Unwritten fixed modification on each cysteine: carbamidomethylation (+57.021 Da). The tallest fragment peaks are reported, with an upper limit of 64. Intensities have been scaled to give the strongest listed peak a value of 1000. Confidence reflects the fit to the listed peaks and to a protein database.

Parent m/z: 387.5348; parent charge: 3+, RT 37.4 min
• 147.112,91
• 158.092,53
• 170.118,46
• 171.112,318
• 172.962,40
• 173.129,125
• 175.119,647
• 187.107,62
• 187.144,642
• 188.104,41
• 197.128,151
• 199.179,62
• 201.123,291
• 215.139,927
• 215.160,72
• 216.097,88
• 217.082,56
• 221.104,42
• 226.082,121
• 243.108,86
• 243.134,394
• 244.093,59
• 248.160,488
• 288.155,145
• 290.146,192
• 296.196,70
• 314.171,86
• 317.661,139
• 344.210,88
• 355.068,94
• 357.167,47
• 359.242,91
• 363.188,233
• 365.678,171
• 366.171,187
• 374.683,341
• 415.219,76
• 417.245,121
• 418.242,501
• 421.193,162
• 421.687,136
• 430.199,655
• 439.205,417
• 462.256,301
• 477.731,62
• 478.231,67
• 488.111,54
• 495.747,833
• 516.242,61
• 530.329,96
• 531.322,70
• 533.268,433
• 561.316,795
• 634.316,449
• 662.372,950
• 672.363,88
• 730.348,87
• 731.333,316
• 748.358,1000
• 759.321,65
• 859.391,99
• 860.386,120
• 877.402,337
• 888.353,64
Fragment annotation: 175.12 [y1 +R], 290.15 [y2 +D], 418.24 [y3 +K], 533.27 [y4 +D], 634.32 [y5 +T], 317.66 [y5^2+], 748.36 [y6 +N], 374.68 [y6^2+], 877.40 [y7 +E], 439.21 [y7^2+], 495.75 [y8^2+ +L], 171.11 [b2 +GL], 158.09 [y1-NH3], 516.24 [y4-NH3], 730.35 [y6-H2O], 731.33 [y6-NH3], 365.68 [y6-H2O^2+], 366.17 [y6-NH3^2+], 859.39 [y7-H2O], 430.20 [y7-H2O^2+], 188.10 [internal-NT-CO], 215.14 [internal-LE-CO], 216.10 [internal-NT], 217.08 [internal-TD], 226.08 [internal-EN-H2O], 243.13 [internal-LE], 244.09 [internal-EN]
ID: GLLENTDKDR
Estimated confidence: 99%
Modified residues: none
Theoretical neutral mass: 1159.5833 Da
Precursor mass error: -0.6 ppm
Intensity explained: 59%
Backbone bonds with an ion: 8 of 9
Neutral mass: 1159.583 Da

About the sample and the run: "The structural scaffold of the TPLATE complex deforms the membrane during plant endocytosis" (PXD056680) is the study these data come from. Sample source (organism): Arabidopsis thaliana. Digestion protease: trypsin.